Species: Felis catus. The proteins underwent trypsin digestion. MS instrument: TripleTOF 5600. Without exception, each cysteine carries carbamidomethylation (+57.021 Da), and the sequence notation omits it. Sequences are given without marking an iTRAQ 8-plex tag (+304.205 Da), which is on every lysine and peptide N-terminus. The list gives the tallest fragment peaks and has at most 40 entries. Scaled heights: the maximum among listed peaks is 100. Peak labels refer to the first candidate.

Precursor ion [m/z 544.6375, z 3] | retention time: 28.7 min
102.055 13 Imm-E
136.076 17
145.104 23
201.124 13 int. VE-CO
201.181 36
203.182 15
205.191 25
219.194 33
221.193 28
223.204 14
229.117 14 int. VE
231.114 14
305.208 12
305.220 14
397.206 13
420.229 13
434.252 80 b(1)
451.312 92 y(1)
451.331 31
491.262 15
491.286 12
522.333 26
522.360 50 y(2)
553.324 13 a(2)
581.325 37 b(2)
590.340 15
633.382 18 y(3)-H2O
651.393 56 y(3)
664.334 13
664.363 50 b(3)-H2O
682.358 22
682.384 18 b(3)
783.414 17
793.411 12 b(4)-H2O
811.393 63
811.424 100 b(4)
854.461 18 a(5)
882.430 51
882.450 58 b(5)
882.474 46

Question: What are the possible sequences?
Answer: EFTEAVEAK, probability 0.99